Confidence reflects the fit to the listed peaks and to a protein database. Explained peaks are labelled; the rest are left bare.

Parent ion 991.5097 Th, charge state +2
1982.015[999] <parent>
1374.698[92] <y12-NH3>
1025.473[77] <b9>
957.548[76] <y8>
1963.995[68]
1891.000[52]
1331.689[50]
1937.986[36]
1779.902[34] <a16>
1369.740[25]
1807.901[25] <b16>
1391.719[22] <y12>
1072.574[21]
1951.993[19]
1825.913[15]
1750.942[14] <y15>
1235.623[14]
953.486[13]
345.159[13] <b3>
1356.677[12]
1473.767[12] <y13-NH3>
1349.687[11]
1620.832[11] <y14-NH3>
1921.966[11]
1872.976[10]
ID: AC(cam)LFVPSIDVLNQNTLR + a sodium ion in place of a proton (+21.982 Da) (site open)
Estimated confidence: 40%
Alternative assignments: none of these (60%)
Observed mass: 1981.005 Da

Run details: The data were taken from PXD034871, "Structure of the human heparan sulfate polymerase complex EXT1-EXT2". The analysed material came from Homo sapiens. Quality control of a purified recombinant human EXT1-EXT2 heparan sulfate polymerase complex, secreted from FreeStyle 293-F cells, before cryo-EM structure determination. A single proteomic run of the purified protein was made to confirm its composition. Recorded for this sample: strain: FreeStyle 293-F; material: purified recombinant protein complex (EXT1-EXT2); genotype: co-expression of N-terminally truncated EXT1 and EXT2 (His-tagged, secreted); extract: in-gel trypsin digest. Proteolytic enzyme: trypsin. Mass spectrometer used: Q Exactive.